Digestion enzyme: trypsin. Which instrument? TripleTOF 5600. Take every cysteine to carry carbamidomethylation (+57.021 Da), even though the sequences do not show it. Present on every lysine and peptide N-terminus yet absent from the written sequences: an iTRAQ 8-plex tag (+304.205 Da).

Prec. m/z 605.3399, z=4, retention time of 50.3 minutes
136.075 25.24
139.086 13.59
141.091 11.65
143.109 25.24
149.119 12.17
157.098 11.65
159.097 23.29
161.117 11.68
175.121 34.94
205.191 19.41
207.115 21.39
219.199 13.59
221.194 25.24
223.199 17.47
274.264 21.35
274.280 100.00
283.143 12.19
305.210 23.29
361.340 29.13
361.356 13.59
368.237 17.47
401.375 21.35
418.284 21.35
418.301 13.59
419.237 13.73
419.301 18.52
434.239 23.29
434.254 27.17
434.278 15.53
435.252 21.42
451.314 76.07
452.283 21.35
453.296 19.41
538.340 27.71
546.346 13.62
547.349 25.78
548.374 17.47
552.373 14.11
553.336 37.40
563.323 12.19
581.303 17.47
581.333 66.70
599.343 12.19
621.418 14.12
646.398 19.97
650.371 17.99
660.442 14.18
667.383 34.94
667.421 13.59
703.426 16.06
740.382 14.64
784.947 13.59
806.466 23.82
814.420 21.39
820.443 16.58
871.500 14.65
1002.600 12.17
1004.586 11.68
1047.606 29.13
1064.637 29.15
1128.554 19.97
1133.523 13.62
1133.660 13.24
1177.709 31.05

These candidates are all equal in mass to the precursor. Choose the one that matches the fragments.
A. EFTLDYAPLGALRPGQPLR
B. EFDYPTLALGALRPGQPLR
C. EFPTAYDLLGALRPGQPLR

The answer is C. The number of matched b and y ions is 6 for A, 6 for B and 9 for C.

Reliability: 99%
Annotation:
| m/z | ion |
|---|---|
| 136.075 | immonium Y |
| 175.121 | y1 |
| 283.143 | PGQ internal |
| 434.254 | b1 |
| 553.336 | a2 |
| 563.323 | b2-H2O |
| 581.333 | b2 |
| 650.371 | a3 |
| 667.383 | y6 |
| 703.426 | y13^2 |
| 784.947 | y14^2 |
| 806.466 | y7-NH3 |
| 1047.606 | y10-NH3 |
| 1064.637 | y10 |
| 1128.554 | b7 |
| 1177.709 | y11 |